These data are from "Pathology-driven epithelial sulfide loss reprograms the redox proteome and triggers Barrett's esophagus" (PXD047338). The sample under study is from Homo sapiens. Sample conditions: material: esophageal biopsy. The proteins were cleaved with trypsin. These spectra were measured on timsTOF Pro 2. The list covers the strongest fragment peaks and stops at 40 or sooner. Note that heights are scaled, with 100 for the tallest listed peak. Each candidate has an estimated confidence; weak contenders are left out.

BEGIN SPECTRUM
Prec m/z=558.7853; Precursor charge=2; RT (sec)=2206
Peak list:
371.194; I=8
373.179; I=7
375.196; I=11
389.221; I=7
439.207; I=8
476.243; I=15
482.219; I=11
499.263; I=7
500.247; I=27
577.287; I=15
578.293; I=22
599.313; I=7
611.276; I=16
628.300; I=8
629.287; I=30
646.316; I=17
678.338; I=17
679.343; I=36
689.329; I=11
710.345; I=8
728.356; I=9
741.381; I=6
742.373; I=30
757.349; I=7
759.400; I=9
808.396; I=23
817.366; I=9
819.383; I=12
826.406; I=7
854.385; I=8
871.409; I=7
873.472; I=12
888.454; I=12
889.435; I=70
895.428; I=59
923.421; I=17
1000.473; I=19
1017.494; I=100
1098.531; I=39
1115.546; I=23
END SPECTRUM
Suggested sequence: VQFLEQQN(-nh3)K
Assignment confidence: unlikely
Next best: VQFLEQ(-nh3)QNK [unlikely]; VQFLEQQ(-nh3)NK [unlikely]
Same sequence; the site is what is uncertain.
Precursor neutral mass: 1115.556 Da
Assigned peaks under the best match:
- LEQ internal, 371.194
- b3+, 375.196
- y4+, 500.247
- b5-H2O+, 599.313
- y5-H2O+, 611.276
- y5+, 629.287
- b6-NH3+, 728.356
- y6+, 742.373
- y7+, 889.435
- y8-NH3+, 1000.473
- y8+, 1017.494